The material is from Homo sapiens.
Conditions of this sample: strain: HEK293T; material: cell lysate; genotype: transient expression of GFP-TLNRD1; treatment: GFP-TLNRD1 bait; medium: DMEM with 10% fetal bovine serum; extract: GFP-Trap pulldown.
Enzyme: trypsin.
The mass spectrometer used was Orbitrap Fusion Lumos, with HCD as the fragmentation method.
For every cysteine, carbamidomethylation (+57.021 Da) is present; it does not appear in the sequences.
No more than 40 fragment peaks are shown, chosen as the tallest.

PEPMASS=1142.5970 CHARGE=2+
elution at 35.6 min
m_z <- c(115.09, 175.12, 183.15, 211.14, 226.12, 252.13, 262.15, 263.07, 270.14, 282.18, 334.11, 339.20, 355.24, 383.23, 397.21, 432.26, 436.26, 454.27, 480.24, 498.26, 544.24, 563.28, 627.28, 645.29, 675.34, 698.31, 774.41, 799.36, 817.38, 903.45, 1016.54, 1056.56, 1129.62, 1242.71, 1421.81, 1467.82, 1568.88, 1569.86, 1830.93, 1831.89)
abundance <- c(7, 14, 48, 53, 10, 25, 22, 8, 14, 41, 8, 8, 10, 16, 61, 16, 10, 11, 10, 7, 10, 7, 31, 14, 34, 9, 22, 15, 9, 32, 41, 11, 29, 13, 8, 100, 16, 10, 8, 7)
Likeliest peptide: ATPLADM[Oxidation]TPQLLLEVS[Formyl]QGLSR
Reliability: strong
Alternative assignments: none found
Mods: oxidation on M7 and formylation on S16
Calculated monoisotopic mass: 2283.1780 Da
Precursor error: +0.6 ppm
Bond coverage: 14 of 20
Source protein: Talin rod domain-containing protein 1 (TLNRD1, Q9H1K6)
Protein positions: 169-189
Neutral mass: 2283.179 Da
Order not shown by the fragments: A1-T2, D6-T8, P9-Q10, S16-Q17, G18-L19
Fragment ions: 175.12 is y1; 262.15 is y2; 432.26 is y4; 675.34 is y6; 774.41 is y7; 903.45 is y8; 1016.54 is y9; 1129.62 is y10; 1242.71 is y11; 1467.82 is y13; 1830.93 is y16; 1056.56 is y19++; 270.14 is b3; 383.23 is b4; 454.27 is b5; 817.38 is b8; 252.13 is b3-H2O; 436.26 is b5-H2O; 698.31 is b7-H2O; 799.36 is b8-H2O; 355.24 is a4; 183.15 is int PL-CO; 211.14 is int PL; 226.12 is int PQ; 263.07 is int DM[Oxidation]; 282.18 is int PLA; 334.11 is int ADM[Oxidation]; 339.20 is int PQL; 397.21 is int PLAD; 544.24 is int PLADM[Oxidation]; 645.29 is int PLADM[Oxidation]T